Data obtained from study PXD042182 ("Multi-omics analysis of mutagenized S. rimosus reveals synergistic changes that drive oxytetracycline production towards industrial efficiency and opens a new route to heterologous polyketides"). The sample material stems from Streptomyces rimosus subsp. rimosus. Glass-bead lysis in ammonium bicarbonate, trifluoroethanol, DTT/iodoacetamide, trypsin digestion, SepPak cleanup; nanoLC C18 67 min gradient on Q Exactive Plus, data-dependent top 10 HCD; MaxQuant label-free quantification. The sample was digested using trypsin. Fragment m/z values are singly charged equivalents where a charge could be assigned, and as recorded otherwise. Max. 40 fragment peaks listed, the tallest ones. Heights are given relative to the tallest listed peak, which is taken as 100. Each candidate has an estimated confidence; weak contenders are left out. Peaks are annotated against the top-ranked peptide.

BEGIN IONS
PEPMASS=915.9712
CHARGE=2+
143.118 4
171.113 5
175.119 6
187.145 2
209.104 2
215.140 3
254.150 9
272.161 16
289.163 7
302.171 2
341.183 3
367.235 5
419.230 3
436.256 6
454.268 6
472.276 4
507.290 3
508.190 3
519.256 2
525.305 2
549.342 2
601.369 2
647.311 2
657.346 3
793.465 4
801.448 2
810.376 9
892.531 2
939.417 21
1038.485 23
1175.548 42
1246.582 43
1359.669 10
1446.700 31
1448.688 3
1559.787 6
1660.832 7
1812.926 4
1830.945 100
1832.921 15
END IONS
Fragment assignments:
175.119,y1
289.163,y2
519.256,y4
647.311,y5
810.376,y6
939.417,y7
1038.485,y8
1175.548,y9
1246.582,y10
1359.669,y11
1446.700,y12
1559.787,y13
1660.832,y14
171.113,b2
272.161,b3
472.276,b5
793.465,b8
892.531,b9
254.150,b3-H2O
367.235,b4-H2O
454.268,b5-H2O
143.118,a2
1830.945,precursor
187.145,IT-CO internal
209.104,AH internal
215.140,IT internal
302.171,TIS internal
Best hit: GITISIAHVEYQTENR [99%]
Theoretical neutral mass: 1829.9272 Da
Matched intensity: 88%
Bond coverage: 13 of 15
Observed mass: 1829.928 Da
Order not shown by the fragments: G1-I2, T13-E14